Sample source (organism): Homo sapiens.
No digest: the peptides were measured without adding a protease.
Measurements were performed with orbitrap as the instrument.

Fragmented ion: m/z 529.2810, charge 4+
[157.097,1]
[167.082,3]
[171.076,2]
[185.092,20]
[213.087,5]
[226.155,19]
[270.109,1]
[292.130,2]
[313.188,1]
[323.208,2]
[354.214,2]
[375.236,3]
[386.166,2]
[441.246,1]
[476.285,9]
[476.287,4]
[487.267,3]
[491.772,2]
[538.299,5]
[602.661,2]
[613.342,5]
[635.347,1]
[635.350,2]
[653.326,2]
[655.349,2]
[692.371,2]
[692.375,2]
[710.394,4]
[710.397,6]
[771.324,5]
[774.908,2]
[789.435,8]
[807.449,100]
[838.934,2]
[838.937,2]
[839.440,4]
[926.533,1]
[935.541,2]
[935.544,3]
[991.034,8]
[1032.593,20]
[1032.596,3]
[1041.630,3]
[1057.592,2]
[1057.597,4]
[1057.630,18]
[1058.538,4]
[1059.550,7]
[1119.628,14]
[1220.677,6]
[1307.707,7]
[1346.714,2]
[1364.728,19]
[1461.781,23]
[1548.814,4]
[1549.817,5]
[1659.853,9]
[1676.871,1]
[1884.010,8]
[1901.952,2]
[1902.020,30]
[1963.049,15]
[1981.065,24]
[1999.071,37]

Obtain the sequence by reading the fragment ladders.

At charge 4+, a precursor m/z of 529.2810 gives a neutral mass of 2113.095 Da.

Take water plus a proton (19.018) as the start and read the y series from the C-terminus:
y(n) 375.236: +356.218 = an unresolved gap
y(n) 476.285: +101.049 = T
y(n) 613.342: +137.057 = H
y(n) 710.394: +97.052 = P
y(n) 807.449: +97.055 = P
y(n) 935.541: +128.092 = K
y(n) 1032.596: +97.055 = P
y(n) 1119.628: +87.032 = S
y(n) 1220.677: +101.049 = T
y(n) 1307.707: +87.030 = S
y(n) 1364.728: +57.021 = G
y(n) 1461.781: +97.053 = P
y(n) 1548.814: +87.033 = S
y(n) 1676.871: +128.057 = Q
y(n) 1902.020: +225.149 = possibly K + P (order not shown)
y(n) 1999.071: +97.051 = P
From the last y ion to the intact peptide (MH+): 115.03 = D

b series, N-terminal residue first, counted from a proton (1.007):
b2 213.087: +212.080 = possibly D + P (order not shown)
b(n) 653.326: +440.239 = an unresolved gap

That gives DP[225.149 Da]QSPGSTSPKPPHT[356.218 Da]; these steps do not settle the rest.

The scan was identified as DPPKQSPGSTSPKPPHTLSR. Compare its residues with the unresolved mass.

225.149: PK, 225.148 by calculation
356.218: LSR, 356.217 by calculation
The peptide's calculated mass is 2113.092 Da.

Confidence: 0.99
Peak annotations:
m/z 375.24: y3+
m/z 476.29: y4+
m/z 613.34: y5+
m/z 710.39: y6+
m/z 807.45: y7+
m/z 935.54: y8+
m/z 1032.60: y9+
m/z 1119.63: y10+
m/z 1220.68: y11+
m/z 1307.71: y12+
m/z 1364.73: y13+
m/z 1461.78: y14+
m/z 1548.81: y15+
m/z 774.91: y15++
m/z 1676.87: y16+
m/z 838.94: y16++
m/z 1902.02: y18+
m/z 1999.07: y19+
m/z 213.09: b2+
m/z 653.33: b6+
m/z 789.44: y7-H2O+
m/z 1346.71: y13-H2O+
m/z 1659.85: y16-NH3+
m/z 1884.01: y18-H2O+
m/z 1981.07: y19-H2O+
m/z 991.03: y19-H2O++
m/z 292.13: b3-H2O+
m/z 185.09: a2+
m/z 226.16: int. PK
m/z 313.19: int. SPK
m/z 323.21: int. PPK
m/z 354.21: int. PKQ
m/z 441.25: int. PKQS
m/z 538.30: int. PPKQS
m/z 635.35: int. PPKQSP
m/z 1549.82: y15+ M+1